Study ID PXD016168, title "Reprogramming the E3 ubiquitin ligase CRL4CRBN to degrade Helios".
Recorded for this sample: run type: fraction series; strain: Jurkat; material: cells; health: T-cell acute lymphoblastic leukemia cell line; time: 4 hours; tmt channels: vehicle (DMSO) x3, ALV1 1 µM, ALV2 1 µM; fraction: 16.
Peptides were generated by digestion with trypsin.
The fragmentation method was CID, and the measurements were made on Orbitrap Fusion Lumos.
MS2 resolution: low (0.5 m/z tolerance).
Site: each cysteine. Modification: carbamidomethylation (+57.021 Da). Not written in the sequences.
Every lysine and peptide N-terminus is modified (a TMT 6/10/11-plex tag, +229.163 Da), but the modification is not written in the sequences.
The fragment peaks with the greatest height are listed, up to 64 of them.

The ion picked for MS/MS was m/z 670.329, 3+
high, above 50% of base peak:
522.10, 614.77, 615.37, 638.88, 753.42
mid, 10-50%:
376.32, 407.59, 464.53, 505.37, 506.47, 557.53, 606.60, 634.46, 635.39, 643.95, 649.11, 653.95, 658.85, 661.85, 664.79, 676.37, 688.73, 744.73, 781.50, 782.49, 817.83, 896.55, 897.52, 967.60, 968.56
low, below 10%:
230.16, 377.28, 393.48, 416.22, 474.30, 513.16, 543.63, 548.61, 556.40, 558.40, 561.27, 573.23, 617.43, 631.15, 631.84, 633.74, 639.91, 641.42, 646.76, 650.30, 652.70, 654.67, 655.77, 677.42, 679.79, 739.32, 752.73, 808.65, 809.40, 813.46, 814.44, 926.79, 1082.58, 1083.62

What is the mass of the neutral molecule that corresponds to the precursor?
Multiplying (m/z − 1.00728) by 3 gives a neutral mass of 2007.965 Da.

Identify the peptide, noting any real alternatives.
{"MISDHNDADFEEK": "99%"}

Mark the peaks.
376.32 y1 | 377.28 y1 isotope | 407.59 b5^2+ | 464.53 b6^2+ | 474.30 b2 | 505.37 y2 | 506.47 y2 isotope | 522.10 b7^2+ | 557.53 b8^2+ | 561.27 b3 | 614.77 b9^2+ | 617.43 y3-NH3 | 634.46 y3 | 676.37 b4 | 677.42 b4 isotope | 688.73 b10^2+ | 781.50 y4 | 813.46 b5 | 817.83 b12^2+ | 896.55 y5 | 967.60 y6 | 1082.58 y7

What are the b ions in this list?
b2, b3, b4, b5, b6, b7, b8, b9, b10 and b12.

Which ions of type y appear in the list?
y1, y2, y3, y4, y5, y6 and y7.